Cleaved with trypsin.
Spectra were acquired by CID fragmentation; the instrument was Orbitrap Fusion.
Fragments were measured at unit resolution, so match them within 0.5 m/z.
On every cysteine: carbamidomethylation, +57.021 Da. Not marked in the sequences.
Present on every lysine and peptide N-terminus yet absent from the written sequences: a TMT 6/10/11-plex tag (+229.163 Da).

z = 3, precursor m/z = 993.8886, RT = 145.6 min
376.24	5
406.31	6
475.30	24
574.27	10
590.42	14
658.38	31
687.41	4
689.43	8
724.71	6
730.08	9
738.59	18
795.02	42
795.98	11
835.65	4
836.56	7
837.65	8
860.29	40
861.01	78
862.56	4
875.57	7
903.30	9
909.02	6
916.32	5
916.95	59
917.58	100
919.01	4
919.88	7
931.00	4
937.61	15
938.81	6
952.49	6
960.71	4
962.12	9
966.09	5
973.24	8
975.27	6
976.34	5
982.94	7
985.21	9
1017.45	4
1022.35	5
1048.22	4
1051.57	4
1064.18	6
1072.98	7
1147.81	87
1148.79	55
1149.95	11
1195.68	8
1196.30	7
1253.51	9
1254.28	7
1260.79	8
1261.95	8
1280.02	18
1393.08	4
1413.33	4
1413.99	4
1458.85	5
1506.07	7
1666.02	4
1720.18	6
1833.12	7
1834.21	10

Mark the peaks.
y1 +K (376.24); y2 +V (475.30); y3 +D (590.42); y4 +V (689.43); y5 +F (836.56); y6 +T (937.61); y8 +PL (1147.81); y9 +L (1260.79); b8^2 (658.38); b9^2 +C (738.59); b10^2 +L (795.02); b11^2 +M (860.29); b12 +L (1833.12); b12^2 (916.95); b14^2 +PL (1022.35); b17^2 +TFV (1195.68); b18^2 +D (1253.51); y10-H2O^2 (687.41); b9-NH3 (1458.85); y8 13C (1148.79); y9 13C (1261.95)

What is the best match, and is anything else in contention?
IKENAGEDCLMLPLTFVDVK
Probability: 99%

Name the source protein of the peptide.
Narbonolide/10-deoxymethynolide synthase PikA1 (PAPYR_8948, A0ABQ8U9J5), residues 2167 to 2186.

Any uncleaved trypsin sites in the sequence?
Missed sites: 1, after K2.